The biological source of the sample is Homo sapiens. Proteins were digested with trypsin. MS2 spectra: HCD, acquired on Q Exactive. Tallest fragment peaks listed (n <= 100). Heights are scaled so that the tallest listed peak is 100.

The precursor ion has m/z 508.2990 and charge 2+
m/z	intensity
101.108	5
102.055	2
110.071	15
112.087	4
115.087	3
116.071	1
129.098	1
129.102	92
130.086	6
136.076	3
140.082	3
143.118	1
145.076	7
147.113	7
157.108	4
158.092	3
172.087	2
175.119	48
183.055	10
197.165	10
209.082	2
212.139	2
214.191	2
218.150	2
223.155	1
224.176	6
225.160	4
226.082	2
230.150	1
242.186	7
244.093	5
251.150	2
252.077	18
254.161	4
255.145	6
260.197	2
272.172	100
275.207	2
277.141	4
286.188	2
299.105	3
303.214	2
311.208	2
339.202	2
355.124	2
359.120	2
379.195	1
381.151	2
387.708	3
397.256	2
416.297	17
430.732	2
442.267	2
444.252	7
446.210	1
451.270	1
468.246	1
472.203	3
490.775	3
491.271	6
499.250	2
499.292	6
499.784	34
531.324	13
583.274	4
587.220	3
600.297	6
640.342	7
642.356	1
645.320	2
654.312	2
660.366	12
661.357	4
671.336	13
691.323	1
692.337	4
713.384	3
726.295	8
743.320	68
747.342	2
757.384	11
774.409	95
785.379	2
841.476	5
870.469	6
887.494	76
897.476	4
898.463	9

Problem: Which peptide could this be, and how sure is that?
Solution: KLNEDLKR
Est. probability: 0.99

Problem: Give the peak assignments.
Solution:
* 175.119 = y1
* 303.214 = y2
* 416.297 = y3
* 531.324 = y4
* 660.366 = y5
* 774.409 = y6
* 387.708 = y6^2+
* 887.494 = y7
* 444.252 = y7^2+
* 242.186 = b2
* 600.297 = b5
* 713.384 = b6
* 841.476 = b7
* 157.108 = y1-H2O
* 158.092 = y1-NH3
* 286.188 = y2-NH3
* 642.356 = y5-H2O
* 757.384 = y6-NH3
* 379.195 = y6-NH3^2+
* 870.469 = y7-NH3
* 224.176 = b2-H2O
* 225.160 = b2-NH3
* 339.202 = b3-NH3
* 468.246 = b4-NH3
* 583.274 = b5-NH3
* 101.108 = a1
* 214.191 = a2
* 499.292 = precursor-H2O^2+
* 499.784 = precursor-NH3^2+
* 226.082 = internal-NE-H2O
* 244.093 = internal-NE
* 359.120 = internal-NED
* 472.203 = internal-LNED
* 102.055 = E immonium
* 112.087 = R-NH3 immonium

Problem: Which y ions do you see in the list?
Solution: y1, y2, y3, y4, y5, y6 and y7.

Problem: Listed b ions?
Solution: b2, b5, b6 and b7.

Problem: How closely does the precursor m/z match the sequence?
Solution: Error +1.2 ppm vs. calculated m/z 508.2984.